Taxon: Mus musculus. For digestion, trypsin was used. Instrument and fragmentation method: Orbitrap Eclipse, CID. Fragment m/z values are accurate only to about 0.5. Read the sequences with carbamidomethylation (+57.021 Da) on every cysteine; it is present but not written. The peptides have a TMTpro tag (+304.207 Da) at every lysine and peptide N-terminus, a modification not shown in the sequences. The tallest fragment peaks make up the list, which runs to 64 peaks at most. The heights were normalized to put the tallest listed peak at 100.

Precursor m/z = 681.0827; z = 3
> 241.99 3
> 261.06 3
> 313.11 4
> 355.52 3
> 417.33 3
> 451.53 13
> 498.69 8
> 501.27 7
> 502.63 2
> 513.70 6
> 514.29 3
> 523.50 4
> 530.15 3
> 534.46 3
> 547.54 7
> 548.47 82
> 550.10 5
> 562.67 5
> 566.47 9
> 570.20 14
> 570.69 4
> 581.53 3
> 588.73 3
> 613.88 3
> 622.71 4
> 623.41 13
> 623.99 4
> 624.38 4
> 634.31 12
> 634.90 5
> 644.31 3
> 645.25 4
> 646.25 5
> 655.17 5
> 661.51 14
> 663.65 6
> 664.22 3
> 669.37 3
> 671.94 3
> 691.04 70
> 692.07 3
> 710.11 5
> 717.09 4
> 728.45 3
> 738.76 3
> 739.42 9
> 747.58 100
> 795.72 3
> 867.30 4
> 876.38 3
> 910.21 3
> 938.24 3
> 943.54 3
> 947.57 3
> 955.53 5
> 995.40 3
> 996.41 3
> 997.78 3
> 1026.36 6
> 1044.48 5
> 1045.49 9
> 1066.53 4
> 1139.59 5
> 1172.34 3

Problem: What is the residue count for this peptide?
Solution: Residue count: 13.

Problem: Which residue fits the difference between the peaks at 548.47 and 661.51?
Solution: The gap comes to 113.04. The residue that fits is leucine or isoleucine (L/I), residue mass 113.08.

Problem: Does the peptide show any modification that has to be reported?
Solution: Modifications to report: none.

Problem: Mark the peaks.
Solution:
| m/z | ion |
|---|---|
| 451.53 | y1+ +K |
| 548.47 | y2+ +P |
| 661.51 | y3+ +L |
| 955.53 | b6+ |
| 1139.59 | b8+ +AL |
| 570.20 | b8++ |
| 634.31 | b9++ +Q |
| 691.04 | b10++ +L |
| 747.58 | b11++ +L |

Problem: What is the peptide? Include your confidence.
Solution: AFLGDFALQLLPK (confident)

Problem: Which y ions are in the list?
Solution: y1, y2 and y3.

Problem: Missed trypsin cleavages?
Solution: None.